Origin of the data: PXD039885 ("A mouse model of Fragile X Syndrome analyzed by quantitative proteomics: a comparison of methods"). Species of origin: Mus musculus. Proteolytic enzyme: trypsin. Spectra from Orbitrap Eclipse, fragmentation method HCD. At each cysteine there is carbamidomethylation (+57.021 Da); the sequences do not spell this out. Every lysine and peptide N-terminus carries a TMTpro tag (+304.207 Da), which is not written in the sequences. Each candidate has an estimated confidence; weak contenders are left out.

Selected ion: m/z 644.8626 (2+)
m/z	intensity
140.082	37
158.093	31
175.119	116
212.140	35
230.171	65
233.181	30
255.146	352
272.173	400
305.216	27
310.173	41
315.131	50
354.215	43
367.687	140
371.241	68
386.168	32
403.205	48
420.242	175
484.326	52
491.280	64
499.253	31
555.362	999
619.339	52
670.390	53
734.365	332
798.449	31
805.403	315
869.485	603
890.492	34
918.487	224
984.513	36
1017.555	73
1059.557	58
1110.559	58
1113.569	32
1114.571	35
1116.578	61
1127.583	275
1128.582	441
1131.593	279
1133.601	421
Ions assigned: y1-NH3 = 158.09, y1 = 175.12, y2-NH3 = 255.15, y2 = 272.17, intact tag = 305.22, int(AQD) = 315.13, y3-NH3 = 354.22, y3 = 371.24, int(AQDA) = 386.17, b1 = 420.24, y4 = 484.33, b2 = 491.28, y5 = 555.36, b3 = 619.34, y6 = 670.39, b4 = 734.37, y7 = 798.45, b5 = 805.40, y8 = 869.49, a6 = 890.49, b6 = 918.49, b7 = 1017.56
Match: DAQDALVPR
P(correct): 0.99
Mods: only the fixed ones; Molecular formula: C49[13C]7H94N14[15N]2O18; Error: -0.1 ppm; Backbone bonds with an ion: 8 of 8; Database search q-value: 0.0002; Observed mass: 1287.711 Da; Stretches of unproven order: none